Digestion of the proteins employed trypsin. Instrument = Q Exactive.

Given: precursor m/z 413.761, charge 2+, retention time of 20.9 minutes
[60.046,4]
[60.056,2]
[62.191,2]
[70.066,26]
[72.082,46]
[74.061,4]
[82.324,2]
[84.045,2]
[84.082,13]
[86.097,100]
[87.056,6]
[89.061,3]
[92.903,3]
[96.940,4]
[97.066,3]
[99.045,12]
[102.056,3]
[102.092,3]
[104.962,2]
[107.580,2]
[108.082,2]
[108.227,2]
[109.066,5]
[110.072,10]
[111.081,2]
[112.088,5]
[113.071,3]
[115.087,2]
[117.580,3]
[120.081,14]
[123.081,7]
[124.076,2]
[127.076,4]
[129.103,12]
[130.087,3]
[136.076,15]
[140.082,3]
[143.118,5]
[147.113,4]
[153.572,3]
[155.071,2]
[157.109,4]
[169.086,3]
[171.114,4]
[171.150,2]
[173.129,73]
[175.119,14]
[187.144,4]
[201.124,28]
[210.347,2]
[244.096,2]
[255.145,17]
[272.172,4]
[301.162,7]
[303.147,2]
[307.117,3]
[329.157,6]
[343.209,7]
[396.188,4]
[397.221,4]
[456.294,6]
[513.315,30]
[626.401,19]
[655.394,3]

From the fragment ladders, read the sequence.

Charge 2+ and m/z 413.761 put the neutral mass of the precursor at 825.507 Da.

y-ion series, C-terminus onward, starting at 19.018 (water plus a proton):
y1 175.119: +156.101 = R
y2 272.172: +97.053 = P
y3 343.209: +71.037 = A
y4 456.294: +113.085 = L/I
y5 513.315: +57.021 = G
y6 626.401: +113.086 = L/I
Going from the last y ion to the whole peptide (MH+): 200.11 = possibly L/I + S, or T + V (order not shown)

From these steps alone: [gap 200.11]LGLAPR. L is written for L/I.

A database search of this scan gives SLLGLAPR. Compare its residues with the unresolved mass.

SL weighs 200.116, for the gap of 200.11.
The whole peptide comes to 825.507 Da, against 825.507 measured.

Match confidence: confident
Annotation: 86.097 [imm L/I]; 173.129 [a2]; 513.315 [y5]; 201.124 [b2]; 70.066 [imm P]; 626.401 [y6]; 255.145 [y2-NH3]; 175.119 [y1]; 343.209 [y3]; 456.294 [y4]; 143.118 [internal-LG-CO]; 112.088 [imm R-NH3]; 272.172 [y2]; 171.114 [internal-LG]; 60.046 [a1]; 157.109 [y1-H2O]